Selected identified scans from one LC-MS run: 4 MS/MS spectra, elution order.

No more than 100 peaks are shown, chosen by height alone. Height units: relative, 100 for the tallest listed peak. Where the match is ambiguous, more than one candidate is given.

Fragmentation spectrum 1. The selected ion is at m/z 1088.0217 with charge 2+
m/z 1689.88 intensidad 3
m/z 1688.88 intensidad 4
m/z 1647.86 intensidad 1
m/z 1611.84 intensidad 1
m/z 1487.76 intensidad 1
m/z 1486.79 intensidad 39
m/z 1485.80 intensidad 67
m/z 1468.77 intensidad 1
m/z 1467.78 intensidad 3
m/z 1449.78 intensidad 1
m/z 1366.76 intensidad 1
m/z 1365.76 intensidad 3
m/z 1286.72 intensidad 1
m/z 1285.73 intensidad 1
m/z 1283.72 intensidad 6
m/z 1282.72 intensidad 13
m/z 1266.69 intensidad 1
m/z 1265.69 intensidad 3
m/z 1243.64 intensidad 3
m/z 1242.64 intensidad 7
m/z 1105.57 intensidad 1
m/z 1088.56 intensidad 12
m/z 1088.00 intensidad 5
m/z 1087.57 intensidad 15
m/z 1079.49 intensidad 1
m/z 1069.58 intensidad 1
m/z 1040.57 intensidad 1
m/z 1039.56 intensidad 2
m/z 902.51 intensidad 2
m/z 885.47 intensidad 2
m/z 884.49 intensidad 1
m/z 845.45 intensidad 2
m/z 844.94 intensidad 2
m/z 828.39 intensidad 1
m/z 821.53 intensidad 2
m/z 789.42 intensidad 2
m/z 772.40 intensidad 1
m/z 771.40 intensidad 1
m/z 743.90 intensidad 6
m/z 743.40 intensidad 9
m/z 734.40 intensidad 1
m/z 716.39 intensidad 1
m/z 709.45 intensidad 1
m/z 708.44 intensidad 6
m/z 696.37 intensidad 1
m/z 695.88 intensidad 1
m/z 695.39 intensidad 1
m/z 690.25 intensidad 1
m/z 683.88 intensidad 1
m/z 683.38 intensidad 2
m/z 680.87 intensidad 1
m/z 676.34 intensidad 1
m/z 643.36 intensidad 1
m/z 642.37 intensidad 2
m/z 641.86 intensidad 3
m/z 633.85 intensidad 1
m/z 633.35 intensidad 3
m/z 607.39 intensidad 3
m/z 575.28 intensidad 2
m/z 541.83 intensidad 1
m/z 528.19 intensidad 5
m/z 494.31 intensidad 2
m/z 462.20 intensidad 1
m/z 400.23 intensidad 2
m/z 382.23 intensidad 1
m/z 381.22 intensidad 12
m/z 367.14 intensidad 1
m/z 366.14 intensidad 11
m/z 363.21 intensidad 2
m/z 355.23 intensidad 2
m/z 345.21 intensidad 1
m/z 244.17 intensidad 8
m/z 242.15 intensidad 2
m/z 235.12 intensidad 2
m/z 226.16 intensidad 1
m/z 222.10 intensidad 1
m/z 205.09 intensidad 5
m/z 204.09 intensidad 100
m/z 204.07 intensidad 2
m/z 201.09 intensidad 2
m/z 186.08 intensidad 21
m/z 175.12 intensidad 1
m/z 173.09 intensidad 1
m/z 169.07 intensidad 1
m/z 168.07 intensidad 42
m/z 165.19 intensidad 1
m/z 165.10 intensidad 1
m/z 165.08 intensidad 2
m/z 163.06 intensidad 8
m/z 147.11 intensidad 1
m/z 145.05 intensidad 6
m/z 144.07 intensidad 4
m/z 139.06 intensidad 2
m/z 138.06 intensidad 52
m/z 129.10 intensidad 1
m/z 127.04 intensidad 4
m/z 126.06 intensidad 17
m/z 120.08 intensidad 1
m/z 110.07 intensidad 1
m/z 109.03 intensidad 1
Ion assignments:
147.11  y1
244.17  y2
381.22  y3
494.31  y4
607.39  y5
708.44  y6
821.53  y7
201.09  b2
575.28  b5
902.51  b8
1039.56  b9
129.10  y1-H2O
226.16  y2-H2O
363.21  y3-H2O
772.40  b7-NH3
885.47  b8-NH3
173.09  a2
138.06  HexNAc fragment oxonium
144.07  HexNAc fragment oxonium
168.07  HexNAc-2H2O oxonium
186.08  HexNAc-H2O oxonium
204.09  HexNAc oxonium
366.14  HexHexNAc oxonium
528.19  Hex2HexNAc oxonium
641.86  Y0^2
743.40  Y1^2
844.94  Y2^2
1282.72  Y0
1485.80  Y1
1688.88  Y2
235.12  int(HP)
110.07  H immonium
120.08  F immonium
139.06  HexNAc fragment oxonium+i
169.07  HexNAc-2H2O oxonium+i
205.09  HexNAc oxonium+i
367.14  HexHexNAc oxonium+i
382.23  y3+i
642.37  Y0^2+i
709.45  y6+i
743.90  Y1^2+i
1040.57  b9+i
1283.72  Y0+i
1486.79  Y1+i
1689.88  Y2+i
ID: AEFN[+892.3172]ITLIHPK, probability 90%
Chemical formula: C94H151N17O41
Source protein: Aminopeptidase N (ANPEP, P15144)
Species: Homo sapiens

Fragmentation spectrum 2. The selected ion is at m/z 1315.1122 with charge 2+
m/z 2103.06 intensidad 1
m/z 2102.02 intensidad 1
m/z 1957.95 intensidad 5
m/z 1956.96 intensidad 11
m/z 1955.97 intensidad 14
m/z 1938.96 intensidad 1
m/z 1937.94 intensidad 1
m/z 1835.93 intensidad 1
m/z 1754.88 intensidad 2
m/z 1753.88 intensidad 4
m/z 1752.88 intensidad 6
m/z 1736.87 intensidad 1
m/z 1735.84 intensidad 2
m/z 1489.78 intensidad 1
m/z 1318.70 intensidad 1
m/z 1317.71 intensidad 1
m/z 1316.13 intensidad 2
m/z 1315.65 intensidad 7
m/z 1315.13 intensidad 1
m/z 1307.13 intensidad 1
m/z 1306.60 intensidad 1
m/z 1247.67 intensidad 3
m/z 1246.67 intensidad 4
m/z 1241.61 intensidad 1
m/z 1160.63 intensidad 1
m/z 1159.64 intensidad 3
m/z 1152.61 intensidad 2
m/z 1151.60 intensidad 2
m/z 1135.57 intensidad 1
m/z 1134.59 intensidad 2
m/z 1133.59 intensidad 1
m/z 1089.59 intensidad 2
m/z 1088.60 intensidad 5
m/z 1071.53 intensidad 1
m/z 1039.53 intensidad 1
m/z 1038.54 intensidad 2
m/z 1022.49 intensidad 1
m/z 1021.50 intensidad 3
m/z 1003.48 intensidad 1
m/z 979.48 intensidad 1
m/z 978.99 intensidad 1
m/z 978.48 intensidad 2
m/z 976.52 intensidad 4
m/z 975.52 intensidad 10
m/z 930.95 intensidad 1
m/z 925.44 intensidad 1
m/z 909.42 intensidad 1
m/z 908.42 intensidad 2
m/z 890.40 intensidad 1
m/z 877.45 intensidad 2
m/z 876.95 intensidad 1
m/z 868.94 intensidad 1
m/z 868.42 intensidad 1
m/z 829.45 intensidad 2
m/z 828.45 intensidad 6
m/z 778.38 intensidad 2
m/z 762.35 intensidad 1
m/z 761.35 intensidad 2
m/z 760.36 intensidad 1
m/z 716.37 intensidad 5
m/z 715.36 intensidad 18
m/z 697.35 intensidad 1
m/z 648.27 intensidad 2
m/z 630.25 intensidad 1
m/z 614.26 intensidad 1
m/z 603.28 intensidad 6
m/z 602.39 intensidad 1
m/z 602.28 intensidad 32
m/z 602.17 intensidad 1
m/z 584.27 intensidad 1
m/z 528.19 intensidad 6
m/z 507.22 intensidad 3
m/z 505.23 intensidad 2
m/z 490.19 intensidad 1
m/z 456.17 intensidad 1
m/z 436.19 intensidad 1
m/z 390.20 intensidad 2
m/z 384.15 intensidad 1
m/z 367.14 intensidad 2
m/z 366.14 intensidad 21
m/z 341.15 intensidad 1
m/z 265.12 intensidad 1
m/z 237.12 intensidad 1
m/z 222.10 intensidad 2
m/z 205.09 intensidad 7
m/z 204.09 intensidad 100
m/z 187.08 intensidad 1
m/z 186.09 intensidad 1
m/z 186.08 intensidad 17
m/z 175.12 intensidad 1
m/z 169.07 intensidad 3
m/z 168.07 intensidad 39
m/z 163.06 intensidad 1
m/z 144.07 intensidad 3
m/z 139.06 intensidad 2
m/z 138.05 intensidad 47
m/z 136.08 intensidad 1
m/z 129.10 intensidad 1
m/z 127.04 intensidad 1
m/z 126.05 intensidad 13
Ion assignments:
390.20  y3
505.23  y4
602.28  y5
715.36  y6
828.45  y7
975.52  y8
1088.60  y9
1159.64  y10
1246.67  y11
1317.71  y12
507.22  b5
778.38  b8
129.10  y1-H2O
584.27  y5-H2O
697.35  y6-H2O
490.19  b5-NH3
648.27  b7-NH3
761.35  b8-NH3
908.42  b9-NH3
1021.50  b10-NH3
1134.59  b11-NH3
138.05  HexNAc fragment oxonium
144.07  HexNAc fragment oxonium
168.07  HexNAc-2H2O oxonium
186.08  HexNAc-H2O oxonium
204.09  HexNAc oxonium
366.14  HexHexNAc oxonium
528.19  Hex2HexNAc oxonium
876.95  Y0^2
978.48  Y1^2
1752.88  Y0
1955.97  Y1
2102.02  Y1+Fuc
341.15  int(PDQ)
456.17  int(PDQD)
136.08  Y immonium
139.06  HexNAc fragment oxonium+i
169.07  HexNAc-2H2O oxonium+i
187.08  HexNAc-H2O oxonium+i
205.09  HexNAc oxonium+i
367.14  HexHexNAc oxonium+i
603.28  y5+i
716.37  y6+i
762.35  b8-NH3+i
829.45  y7+i
877.45  Y0^2+i
909.42  b9-NH3+i
976.52  y8+i
1160.63  y10+i
1247.67  y11+i
1753.88  Y0+i
1754.88  Y0+2i
1956.96  Y1+i
1957.95  Y1+2i
ID: YTGN[+876.3223]ASALFILPDQDK, probability 90%
Chemical formula: C113H177N21O50
Source protein: Alpha-1-antichymotrypsin (SERPINA3, P01011)
Species: Homo sapiens

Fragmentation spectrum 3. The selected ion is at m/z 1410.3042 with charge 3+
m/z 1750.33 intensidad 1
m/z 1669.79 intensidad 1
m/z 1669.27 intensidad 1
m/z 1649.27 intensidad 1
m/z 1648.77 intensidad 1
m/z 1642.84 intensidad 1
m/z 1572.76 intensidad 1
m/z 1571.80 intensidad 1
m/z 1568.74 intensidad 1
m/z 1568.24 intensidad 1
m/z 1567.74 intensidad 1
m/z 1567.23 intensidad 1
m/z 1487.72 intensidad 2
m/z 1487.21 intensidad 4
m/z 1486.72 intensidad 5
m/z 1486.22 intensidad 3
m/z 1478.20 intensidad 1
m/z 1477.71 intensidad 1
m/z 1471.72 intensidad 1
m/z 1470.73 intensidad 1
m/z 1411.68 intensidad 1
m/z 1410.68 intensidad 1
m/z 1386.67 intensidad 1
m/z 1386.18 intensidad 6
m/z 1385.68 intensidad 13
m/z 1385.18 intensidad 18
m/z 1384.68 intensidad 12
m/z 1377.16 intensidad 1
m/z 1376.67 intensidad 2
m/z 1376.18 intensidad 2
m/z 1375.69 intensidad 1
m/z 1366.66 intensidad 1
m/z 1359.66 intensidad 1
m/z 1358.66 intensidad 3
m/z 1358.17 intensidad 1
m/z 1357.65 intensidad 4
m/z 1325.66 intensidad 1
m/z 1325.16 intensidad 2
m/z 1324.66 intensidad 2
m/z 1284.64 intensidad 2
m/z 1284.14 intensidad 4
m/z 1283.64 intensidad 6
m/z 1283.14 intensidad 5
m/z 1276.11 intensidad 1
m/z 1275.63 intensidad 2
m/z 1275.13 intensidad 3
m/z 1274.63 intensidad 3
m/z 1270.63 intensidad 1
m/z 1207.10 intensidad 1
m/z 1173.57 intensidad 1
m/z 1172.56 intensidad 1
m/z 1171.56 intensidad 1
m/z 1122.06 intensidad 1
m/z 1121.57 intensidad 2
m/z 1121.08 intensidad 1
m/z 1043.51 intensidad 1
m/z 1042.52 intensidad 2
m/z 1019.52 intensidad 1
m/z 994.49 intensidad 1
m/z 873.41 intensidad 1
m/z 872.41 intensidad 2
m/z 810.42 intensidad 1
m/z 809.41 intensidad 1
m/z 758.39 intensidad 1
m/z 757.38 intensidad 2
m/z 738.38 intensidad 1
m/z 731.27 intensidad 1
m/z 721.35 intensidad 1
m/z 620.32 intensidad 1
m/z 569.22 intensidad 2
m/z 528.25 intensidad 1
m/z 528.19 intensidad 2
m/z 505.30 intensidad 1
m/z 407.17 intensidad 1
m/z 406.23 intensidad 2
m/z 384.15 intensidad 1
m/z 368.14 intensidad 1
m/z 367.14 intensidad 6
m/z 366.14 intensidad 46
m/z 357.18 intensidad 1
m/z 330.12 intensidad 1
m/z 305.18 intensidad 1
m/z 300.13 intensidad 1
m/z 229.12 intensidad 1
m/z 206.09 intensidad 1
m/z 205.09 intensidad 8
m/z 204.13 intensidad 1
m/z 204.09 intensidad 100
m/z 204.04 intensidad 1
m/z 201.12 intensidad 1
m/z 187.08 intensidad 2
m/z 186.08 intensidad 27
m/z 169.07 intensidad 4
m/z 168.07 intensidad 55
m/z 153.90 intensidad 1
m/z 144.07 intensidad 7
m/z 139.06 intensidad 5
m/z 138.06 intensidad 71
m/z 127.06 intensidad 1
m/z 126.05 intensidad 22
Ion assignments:
406.23  y4
505.30  y5
757.38  y7
872.41  y8
1042.52  y10
1171.56  y11
1270.63  y12
1357.65  y13
1571.80  y15
994.49  b10
138.06  HexNAc fragment oxonium
144.07  HexNAc fragment oxonium
168.07  HexNAc-2H2O oxonium
186.08  HexNAc-H2O oxonium
204.09  HexNAc oxonium
366.14  HexHexNAc oxonium
528.19  Hex2HexNAc oxonium
1283.14  Y0^2
1384.68  Y1^2
1486.22  Y2^2
201.12  int(IS)
229.12  int(VE)
300.13  int(QGN)
139.06  HexNAc fragment oxonium+i
169.07  HexNAc-2H2O oxonium+i
187.08  HexNAc-H2O oxonium+i
205.09  HexNAc oxonium+i
206.09  HexNAc oxonium+2i
367.14  HexHexNAc oxonium+i
368.14  HexHexNAc oxonium+2i
758.39  y7+i
873.41  y8+i
1172.56  y11+i
1173.57  y11+2i
1283.64  Y0^2+i
1284.14  Y0^2+2i
1284.64  Y0^2+3i
1358.66  y13+i
1359.66  y13+2i
1385.18  Y1^2+i
1385.68  Y1^2+2i
1386.18  Y1^2+3i
1486.72  Y2^2+i
1487.21  Y2^2+2i
1487.72  Y2^2+3i
ID: DLQGNPIAN[+1663.6082]ATISVEGIDHDVTSAK, probability 90%
Chemical formula: C172H282N36O86
Source protein: Carboxypeptidase E (CPE, P16870)
Species: Homo sapiens

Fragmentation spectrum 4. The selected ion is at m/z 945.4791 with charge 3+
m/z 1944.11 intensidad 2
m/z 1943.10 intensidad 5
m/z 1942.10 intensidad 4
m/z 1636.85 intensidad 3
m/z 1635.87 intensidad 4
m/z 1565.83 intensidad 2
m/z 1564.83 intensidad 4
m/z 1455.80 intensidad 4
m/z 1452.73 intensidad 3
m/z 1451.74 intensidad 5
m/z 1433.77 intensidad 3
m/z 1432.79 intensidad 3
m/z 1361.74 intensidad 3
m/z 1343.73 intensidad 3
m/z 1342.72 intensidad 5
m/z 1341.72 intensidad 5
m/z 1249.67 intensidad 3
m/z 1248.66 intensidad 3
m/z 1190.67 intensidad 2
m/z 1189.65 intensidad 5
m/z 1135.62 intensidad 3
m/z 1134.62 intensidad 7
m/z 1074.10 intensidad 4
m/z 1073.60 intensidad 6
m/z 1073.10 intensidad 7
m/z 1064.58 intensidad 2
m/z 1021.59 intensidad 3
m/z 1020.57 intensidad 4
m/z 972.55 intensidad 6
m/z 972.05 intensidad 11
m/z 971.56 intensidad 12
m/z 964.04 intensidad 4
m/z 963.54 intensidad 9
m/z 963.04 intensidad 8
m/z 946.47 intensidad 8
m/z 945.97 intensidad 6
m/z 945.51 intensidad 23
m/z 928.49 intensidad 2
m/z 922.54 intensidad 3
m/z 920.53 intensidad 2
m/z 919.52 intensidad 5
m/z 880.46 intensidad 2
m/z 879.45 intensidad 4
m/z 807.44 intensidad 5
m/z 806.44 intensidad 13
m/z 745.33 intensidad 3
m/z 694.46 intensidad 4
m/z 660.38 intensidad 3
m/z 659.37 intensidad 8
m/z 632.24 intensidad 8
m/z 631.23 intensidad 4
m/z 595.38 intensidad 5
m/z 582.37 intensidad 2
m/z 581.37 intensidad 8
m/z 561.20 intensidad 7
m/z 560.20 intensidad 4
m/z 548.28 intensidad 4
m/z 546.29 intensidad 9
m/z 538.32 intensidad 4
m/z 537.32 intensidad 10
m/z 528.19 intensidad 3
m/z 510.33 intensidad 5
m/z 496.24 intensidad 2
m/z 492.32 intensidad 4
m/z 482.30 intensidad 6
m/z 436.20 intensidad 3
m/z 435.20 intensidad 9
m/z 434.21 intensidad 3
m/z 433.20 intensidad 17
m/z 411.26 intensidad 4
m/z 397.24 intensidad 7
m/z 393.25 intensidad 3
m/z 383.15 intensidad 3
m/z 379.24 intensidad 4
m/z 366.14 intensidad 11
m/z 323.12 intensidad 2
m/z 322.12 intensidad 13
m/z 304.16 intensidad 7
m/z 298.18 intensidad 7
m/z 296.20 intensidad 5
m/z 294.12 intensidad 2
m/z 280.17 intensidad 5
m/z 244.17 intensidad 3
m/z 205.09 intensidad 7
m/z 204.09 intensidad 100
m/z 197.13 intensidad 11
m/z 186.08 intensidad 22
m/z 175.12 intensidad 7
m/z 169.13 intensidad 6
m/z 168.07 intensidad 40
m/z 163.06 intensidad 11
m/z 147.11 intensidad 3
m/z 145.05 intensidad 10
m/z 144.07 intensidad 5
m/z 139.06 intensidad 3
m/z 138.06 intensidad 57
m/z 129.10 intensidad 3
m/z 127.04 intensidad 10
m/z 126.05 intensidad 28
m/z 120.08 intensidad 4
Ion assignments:
175.12  y1
304.16  y2
433.20  y3
546.29  y4
659.37  y5
806.44  y6
919.52  y7
1020.57  y8
1134.62  y9
1248.66  y10
1361.74  y11
1432.79  y12
197.13  b2
296.20  b3
397.24  b4
510.33  b5
581.37  b6
694.46  b7
922.54  b9
379.24  b4-H2O
492.32  b5-H2O
169.13  a2
138.06  HexNAc fragment oxonium
144.07  HexNAc fragment oxonium
168.07  HexNAc-2H2O oxonium
186.08  HexNAc-H2O oxonium
204.09  HexNAc oxonium
366.14  HexHexNAc oxonium
528.19  Hex2HexNAc oxonium
971.56  Y0^2
1073.10  Y1^2
1942.10  Y0
280.17  int(PVT-H2O)
298.18  int(PVT)
411.26  int(PVTL)
595.38  int(PVTLAL)
120.08  F immonium
139.06  HexNAc fragment oxonium+i
205.09  HexNAc oxonium+i
434.21  y3+i
582.37  b6+i
660.38  y5+i
807.44  y6+i
920.53  y7+i
972.05  Y0^2+i
972.55  Y0^2+2i
1073.60  Y1^2+i
1074.10  Y1^2+2i
1135.62  y9+i
1249.67  y10+i
1943.10  Y0+i
1944.11  Y0+2i
ID: VPVTLALN[+892.3172]NTLFLIEER, probability 90%
Chemical formula: C123H204N24O51
Source protein: Aminopeptidase N (ANPEP, P15144)
Species: Homo sapiens

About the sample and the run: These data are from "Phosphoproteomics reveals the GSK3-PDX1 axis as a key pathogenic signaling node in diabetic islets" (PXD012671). Species in the dataset: Homo sapiens and Mus musculus. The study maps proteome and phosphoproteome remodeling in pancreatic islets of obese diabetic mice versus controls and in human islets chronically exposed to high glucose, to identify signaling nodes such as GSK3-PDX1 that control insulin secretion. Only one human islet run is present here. Experimental condition: material: pancreatic islets. The proteins underwent trypsin digestion. Precursors were fragmented using HCD; instrument: Q Exactive.